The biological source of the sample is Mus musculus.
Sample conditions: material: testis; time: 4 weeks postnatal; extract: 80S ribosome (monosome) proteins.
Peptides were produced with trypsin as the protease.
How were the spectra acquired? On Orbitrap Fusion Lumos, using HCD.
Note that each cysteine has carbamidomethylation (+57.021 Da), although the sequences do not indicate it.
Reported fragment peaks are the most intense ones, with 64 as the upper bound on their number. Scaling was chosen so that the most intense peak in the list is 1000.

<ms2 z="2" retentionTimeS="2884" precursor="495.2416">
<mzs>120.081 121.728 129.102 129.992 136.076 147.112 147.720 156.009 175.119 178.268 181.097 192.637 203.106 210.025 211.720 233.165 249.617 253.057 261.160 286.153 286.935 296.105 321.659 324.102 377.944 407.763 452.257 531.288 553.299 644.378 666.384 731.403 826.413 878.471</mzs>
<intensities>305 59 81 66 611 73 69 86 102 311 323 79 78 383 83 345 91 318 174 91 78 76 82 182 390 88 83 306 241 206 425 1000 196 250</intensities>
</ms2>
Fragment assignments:
m/z 147.11: y1
m/z 553.30: y5
m/z 666.38: y6
m/z 826.41: y7
m/z 324.10: b2
m/z 129.10: y1-H2O
m/z 296.11: a2
m/z 120.08: immonium F
m/z 136.08: immonium Y
Candidates:
1. YCLTSFAK: almost certain
Modifications: only the fixed ones; Molecular formula: C45H68N10O13S; Calculated mass: 988.4688 Da; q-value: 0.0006; Protein's organism: Mus musculus; Measured neutral mass: 988.469 Da; Residues whose order the peaks leave open: T4-A7